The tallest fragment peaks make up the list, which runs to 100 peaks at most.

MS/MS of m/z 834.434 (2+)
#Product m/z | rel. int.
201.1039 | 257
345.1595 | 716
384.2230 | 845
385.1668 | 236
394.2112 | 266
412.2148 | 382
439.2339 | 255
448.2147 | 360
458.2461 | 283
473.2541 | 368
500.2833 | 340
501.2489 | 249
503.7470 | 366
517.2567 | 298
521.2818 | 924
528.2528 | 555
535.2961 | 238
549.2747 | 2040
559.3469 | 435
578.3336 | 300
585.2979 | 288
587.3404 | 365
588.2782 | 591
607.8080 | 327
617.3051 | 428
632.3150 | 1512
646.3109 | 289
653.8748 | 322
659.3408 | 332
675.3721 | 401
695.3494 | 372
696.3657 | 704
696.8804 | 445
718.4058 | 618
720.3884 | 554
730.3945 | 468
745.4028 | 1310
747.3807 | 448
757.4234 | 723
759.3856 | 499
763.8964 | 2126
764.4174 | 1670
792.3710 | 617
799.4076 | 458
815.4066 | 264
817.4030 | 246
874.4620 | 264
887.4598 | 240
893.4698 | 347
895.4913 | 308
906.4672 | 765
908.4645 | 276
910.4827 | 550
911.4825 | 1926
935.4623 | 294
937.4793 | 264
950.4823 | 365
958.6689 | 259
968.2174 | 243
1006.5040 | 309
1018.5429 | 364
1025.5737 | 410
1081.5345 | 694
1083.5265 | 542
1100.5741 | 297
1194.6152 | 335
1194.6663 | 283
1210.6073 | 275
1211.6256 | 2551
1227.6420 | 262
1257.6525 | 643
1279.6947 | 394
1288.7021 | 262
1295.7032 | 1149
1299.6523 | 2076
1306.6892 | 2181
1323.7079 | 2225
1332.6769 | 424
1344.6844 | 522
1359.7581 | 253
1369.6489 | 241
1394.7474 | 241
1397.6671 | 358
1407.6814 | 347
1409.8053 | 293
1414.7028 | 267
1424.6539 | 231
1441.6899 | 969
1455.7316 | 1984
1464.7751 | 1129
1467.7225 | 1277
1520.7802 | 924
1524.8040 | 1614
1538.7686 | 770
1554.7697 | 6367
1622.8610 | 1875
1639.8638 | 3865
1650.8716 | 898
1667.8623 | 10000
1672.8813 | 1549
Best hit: LC[+57.0215]ALFLSTLDSAQTK, probability 0.90
PTMs: carbamidomethylation on C2
Formula: C73H122N18O24S
Calculated monoisotopic mass: 1666.8600 Da
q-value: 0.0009
Protein: Meiosis inhibitor protein 1 (Mei1, Q9D4I2)
Location: 218-232
Organism: Mus musculus
Neutral mass: 1666.853 Da
Explained peaks: 345.1595 (b3); 458.2461 (b4); 517.2567 (y5-NH3); 718.4058 (b6); 906.4672 (b8); 950.4823 (y9); 1210.6073 (y11); 1306.6892 (y12-NH3); 1323.7079 (y12); 1394.7474 (y13); 1554.7697 (y14); 1667.8623 (prec)

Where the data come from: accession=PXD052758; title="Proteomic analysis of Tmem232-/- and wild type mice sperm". This one is from Mus musculus. Recorded for this sample: material: sperm from caudal epididymis; time: 8 weeks old; multiplexed genotypes: Tmem232 knockout and wild type. Protein cleavage by trypsin. Measurements were performed with timsTOF Pro as the instrument. The peak lists were processed by MaxQuant, which moves fragments of known charge to their 1+ m/z.